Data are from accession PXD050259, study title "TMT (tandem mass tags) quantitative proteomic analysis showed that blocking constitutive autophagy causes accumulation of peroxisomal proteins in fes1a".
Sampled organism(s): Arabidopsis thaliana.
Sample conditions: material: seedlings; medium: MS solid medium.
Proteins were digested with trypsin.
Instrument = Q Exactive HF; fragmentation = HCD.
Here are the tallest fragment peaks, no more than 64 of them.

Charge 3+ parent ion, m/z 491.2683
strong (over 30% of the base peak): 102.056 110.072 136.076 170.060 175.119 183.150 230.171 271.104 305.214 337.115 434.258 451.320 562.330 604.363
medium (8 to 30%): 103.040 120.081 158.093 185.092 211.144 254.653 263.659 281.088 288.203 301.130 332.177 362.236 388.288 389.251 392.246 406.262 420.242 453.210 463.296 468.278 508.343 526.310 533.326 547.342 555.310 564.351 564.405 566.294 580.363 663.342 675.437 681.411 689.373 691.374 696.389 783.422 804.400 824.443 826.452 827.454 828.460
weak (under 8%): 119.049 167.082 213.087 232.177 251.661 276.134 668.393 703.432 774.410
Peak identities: 175.119 = y1, 288.203 = y2, 389.251 = y3, 526.310 = y4, 263.659 = y4^2, 689.373 = y5, 804.400 = y6, 468.278 = b1, 555.310 = b2, 668.393 = b3, 783.422 = b4, 158.093 = y1-NH3, 254.653 = y4-H2O^2, 110.072 = immonium H, 136.076 = immonium Y, 305.214 = tag ion
Sequence: [+304.2071]-YSLDYHTIR 99%
Monoisotopic mass: 1470.7792 Da
Bond coverage: 8 of 8
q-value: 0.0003